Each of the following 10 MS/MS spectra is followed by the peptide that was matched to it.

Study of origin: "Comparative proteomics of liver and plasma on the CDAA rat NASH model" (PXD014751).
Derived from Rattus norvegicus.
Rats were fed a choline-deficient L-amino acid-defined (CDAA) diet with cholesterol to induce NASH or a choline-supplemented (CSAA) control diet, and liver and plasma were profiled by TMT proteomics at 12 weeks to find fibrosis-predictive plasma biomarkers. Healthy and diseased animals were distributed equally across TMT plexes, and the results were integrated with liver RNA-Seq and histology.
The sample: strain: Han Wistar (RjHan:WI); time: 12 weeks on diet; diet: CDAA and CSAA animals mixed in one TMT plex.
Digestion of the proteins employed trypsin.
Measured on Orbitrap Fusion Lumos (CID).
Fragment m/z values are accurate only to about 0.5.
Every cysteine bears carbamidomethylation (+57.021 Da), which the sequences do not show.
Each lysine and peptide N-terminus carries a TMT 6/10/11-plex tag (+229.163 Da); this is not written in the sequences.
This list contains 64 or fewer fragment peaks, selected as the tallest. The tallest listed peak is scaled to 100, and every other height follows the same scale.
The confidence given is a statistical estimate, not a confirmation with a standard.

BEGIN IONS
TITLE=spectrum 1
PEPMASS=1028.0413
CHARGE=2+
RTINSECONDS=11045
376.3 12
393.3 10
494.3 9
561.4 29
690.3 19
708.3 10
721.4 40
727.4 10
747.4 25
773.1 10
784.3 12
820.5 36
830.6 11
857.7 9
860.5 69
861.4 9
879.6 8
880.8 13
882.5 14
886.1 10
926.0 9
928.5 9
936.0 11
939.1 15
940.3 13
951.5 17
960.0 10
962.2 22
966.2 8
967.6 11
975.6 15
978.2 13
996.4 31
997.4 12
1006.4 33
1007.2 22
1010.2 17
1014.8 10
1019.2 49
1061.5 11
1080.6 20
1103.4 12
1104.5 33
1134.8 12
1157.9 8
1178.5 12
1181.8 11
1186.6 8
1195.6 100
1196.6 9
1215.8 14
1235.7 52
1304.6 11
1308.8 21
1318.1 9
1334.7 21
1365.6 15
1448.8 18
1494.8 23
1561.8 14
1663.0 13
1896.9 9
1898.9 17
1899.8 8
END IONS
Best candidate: YTLNVMEDLGEGQK (high, 99%)
Peak labels: b8 (1195.6), y6 (860.5), y9 (1235.7), p-H2O^2 (1019.2), b4 (721.4), b5 (820.5), y8 (1104.5), y3 (561.4), y5 (747.4), b11 (1494.8), b9 (1308.8), y10 (1334.7), b7 (1080.6), y4 (690.3), y11 (1448.8), b6 (951.5), y7 (975.6), b10 (1365.6), y12 (1561.8), y13 (1663.0), y1 (376.3), b8-NH3 (1178.5), b1 (393.3), y6 isotope (861.4), b8 isotope (1196.6), b2 (494.3)

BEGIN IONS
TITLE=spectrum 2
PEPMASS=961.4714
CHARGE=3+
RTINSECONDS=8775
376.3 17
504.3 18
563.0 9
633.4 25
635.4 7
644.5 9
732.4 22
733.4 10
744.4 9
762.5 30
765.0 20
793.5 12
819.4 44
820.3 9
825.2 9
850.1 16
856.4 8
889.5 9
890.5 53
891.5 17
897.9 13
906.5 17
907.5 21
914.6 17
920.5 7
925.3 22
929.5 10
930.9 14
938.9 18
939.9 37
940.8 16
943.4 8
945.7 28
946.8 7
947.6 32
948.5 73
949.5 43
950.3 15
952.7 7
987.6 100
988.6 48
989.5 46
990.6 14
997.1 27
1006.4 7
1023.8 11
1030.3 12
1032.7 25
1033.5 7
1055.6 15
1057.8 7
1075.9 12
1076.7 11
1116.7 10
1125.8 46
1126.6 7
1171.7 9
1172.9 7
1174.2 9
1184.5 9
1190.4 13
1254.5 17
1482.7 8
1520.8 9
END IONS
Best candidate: IFNQSPAPSSCTCDVVQEEQK (high, 99%)
Peak labels: b7 (987.6), y14^2 (948.5), y5 (890.5), b7 isotope (988.6), b18^2 (1125.8), b5 (819.4), b15^2 (947.6), y4 (762.5), b16^2 (997.1), y3 (633.4), y16^2 (1032.7), b4 (732.4), y2 (504.3), y5 isotope (891.5), y1 (376.3), b14^2 (897.9), y17^2 (1075.9), b4 isotope (733.4), b18-H2O^2 (1116.7), b5 isotope (820.3), b9 (1171.7), y4-H2O (744.4), y12^2 (856.4), b9 isotope (1172.9)

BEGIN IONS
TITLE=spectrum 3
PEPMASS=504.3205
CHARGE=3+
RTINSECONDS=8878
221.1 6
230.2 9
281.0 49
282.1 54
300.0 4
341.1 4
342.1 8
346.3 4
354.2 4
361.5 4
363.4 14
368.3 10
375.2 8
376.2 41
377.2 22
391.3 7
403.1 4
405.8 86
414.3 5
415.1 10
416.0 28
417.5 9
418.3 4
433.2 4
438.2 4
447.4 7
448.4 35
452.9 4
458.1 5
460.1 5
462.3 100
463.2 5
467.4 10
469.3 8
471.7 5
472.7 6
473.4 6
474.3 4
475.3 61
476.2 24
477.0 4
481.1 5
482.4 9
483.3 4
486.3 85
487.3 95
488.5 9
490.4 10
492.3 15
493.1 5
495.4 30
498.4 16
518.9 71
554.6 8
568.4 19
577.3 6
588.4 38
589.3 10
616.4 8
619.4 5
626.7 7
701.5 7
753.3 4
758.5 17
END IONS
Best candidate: IWSHGLLVK (high, 99%)
Peak labels: b6^2 (462.3), b5^2 (405.8), b7^2 (518.9), y2 (475.3), y1 (376.2), y3 (588.4), y6^2 (448.4), y2 isotope (476.2), b8^2 (568.4), y5 (758.5), p-H2O^3 (498.4), y7^2 (492.3), b4-H2O^2 (368.3), y3 isotope (589.3), b3 (616.4), y4 (701.5), b4 (753.3)

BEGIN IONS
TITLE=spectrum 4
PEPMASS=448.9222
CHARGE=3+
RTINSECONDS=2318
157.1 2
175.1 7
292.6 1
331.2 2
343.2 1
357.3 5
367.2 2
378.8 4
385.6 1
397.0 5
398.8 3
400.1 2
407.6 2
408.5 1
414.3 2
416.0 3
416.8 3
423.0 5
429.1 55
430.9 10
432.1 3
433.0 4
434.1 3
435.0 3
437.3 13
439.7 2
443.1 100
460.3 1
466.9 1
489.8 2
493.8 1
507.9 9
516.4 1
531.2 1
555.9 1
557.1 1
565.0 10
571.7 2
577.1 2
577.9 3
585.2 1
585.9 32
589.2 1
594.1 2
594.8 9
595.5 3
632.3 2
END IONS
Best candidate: QRLEEERR (high, 99%)
Peak labels: b7^2 (585.9), b6^2 (507.9), y1 (175.1), b4^2 (378.8)

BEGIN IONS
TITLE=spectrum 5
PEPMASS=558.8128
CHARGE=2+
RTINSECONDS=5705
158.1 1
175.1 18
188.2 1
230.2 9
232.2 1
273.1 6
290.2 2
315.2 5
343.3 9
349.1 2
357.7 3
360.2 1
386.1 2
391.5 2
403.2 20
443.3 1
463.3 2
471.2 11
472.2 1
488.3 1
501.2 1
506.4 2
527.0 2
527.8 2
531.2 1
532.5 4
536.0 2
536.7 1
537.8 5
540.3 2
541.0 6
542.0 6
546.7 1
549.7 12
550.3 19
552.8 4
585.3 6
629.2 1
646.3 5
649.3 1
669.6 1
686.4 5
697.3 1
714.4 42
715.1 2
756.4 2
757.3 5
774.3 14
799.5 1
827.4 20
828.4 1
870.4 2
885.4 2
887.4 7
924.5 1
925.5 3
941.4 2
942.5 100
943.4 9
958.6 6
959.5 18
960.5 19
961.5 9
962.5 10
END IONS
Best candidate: LQNEIDR (high, 99%)
Peak labels: b6 (942.5), b4 (714.4), b5 (827.4), y3 (403.2), y1 (175.1), y6 (774.3), p-H2O^2 (549.7), b2 (471.2), b1 (343.3), b6 isotope (943.4), y2-NH3 (273.1), b3 (585.3), y6-NH3 (757.3), y5 (646.3), a4 (686.4), a1 (315.2), b6-NH3 (925.5), y3-NH3 (386.1), y2 (290.2), b5 isotope (828.4), b2 isotope (472.2)

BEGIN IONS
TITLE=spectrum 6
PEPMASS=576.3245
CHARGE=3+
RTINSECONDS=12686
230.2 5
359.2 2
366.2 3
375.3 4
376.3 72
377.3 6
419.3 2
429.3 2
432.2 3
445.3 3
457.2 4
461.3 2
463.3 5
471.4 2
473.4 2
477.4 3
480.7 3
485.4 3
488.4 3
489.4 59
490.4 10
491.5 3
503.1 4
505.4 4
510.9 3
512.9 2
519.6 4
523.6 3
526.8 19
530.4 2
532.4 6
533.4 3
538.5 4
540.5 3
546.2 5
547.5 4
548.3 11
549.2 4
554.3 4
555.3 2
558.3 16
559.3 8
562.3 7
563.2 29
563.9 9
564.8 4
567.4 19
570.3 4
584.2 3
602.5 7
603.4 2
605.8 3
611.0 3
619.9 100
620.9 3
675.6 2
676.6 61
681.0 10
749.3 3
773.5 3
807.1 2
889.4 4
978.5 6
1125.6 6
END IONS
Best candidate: CMQLTDFILK (fairly high, 90%); else QMLM[+15.9949]QTLM[+15.9949]LK (very low, 5%)
Different peptides fit this precursor.
Peak labels (top candidate): b8^2 (619.9), y1 (376.3), b9^2 (676.6), y2 (489.4), b7^2 (563.2), y2 isotope (490.4), y3 (602.5), b6 (978.5), b7 (1125.6), y1 isotope (377.3), y2-H2O (471.4), y3 isotope (603.4)

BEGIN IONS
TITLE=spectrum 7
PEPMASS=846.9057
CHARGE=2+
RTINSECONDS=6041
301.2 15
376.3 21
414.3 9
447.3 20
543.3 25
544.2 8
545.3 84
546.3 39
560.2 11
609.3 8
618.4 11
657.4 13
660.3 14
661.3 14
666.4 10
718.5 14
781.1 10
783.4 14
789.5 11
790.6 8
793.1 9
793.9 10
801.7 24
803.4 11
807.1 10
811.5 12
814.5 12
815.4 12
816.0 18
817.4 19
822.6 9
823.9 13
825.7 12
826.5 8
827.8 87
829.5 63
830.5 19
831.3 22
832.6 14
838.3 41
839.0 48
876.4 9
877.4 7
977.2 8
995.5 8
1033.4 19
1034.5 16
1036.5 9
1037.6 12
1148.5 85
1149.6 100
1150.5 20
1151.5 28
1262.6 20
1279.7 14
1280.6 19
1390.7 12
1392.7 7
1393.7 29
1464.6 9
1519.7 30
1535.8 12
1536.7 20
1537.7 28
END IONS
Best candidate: ALENCSEDLQER (high, 99%)
Peak labels: b8 (1148.5), y4 (545.3), y4 isotope (546.3), b3 (543.3), y9 (1150.5), b7 (1033.4), b5 (817.4), b1 (301.2), y5 (660.3), b4 (657.4), y6 or a5 (789.5), y7 (876.4), b2 (414.3), y8 (1036.5), b3 isotope (544.2), y11 (1392.7)

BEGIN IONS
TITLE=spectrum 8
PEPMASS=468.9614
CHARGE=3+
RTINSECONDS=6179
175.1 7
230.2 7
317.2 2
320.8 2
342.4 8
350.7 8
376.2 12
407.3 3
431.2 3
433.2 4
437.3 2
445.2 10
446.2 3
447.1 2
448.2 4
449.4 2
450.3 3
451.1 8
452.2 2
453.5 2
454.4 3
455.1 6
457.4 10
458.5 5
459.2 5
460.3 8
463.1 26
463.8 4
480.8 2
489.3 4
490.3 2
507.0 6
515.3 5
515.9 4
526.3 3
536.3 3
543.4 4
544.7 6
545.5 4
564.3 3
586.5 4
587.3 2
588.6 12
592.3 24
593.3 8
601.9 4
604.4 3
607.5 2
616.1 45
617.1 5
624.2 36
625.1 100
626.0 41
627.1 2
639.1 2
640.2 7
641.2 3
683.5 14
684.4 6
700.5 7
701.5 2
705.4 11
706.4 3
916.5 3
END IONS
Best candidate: SQFLPAKR (high, 99%)
Peak labels: b7^2 (616.1), p-H2O^3 (463.1), b3 (592.3), y4-NH3 (683.5), b4 (705.4), b2 (445.2), y4-NH3^2 (342.4), y4^2 (350.7), b3 isotope (593.3), y4 (700.5), y1 (175.1), y4-NH3 isotope (684.4), b4 isotope (706.4), y5^2 (407.3), a3 (564.3), b2 isotope (446.2), y4 isotope (701.5), b1 (317.2)

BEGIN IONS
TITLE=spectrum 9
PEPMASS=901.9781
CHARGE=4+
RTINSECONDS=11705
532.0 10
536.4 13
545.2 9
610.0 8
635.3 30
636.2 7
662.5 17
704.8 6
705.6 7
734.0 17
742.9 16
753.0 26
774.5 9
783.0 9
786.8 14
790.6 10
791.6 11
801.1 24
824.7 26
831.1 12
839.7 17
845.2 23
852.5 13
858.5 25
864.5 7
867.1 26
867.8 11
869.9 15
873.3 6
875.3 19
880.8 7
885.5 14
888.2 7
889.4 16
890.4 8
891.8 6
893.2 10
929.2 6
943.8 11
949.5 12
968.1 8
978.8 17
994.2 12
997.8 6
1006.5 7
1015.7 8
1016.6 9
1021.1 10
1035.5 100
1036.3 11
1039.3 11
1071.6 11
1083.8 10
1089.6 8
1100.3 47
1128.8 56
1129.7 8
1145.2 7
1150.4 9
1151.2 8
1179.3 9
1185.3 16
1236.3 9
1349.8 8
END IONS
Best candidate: CLAAEDVTFIGPDTHAIQAMGDKIESK (high, 99%)
Peak labels: y17^2 (1128.8), y16^2 (1100.3), b13-H2O^2 (801.1), y12^2 (875.3), y11^2 or y19^3 (839.7), y16^3 (734.0), y18^2 (1185.3), b6 (889.4), y14^2 (994.2), y13^2 (943.8), y5^2 (532.0), b17^2 (1021.1), b5 (774.5), y10^2 (783.0), b8 (1089.6), b10 (1349.8), b6 isotope (890.4), y4 (705.6), y20^3 (873.3), b15^2 (929.2)

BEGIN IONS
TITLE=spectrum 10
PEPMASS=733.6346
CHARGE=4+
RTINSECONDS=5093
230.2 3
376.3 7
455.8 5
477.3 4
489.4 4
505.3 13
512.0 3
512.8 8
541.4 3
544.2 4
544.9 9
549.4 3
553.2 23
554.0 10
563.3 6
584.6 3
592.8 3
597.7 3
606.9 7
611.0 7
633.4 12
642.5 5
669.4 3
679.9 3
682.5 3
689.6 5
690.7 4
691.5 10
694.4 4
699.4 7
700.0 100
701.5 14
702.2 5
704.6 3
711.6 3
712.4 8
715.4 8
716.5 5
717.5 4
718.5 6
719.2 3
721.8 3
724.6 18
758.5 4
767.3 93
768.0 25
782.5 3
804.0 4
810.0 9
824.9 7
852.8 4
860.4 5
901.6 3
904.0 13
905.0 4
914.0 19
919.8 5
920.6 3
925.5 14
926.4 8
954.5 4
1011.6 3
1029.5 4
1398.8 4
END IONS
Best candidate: RPEAVQNTSADPSEDQKDEK (high, 99%)
Peak labels: b11^2 (700.0), y9^2 (767.3), y5^2 (553.2), b15^2 (914.0), y2 (505.3), y12^2 (904.0), b10-H2O^2 (633.4), b18^3 (810.0), b7^2 (512.8), y10^2 (824.9), y1 (376.3), b9^2 (606.9), y6^2 (611.0), b8^2 (563.3), b6^2 (455.8), y11^2 (860.4), b10^2 (642.5), y4^2 (489.4), b11 (1398.8), y13^2 (954.5), b5 (782.5), y14^2 (1011.6)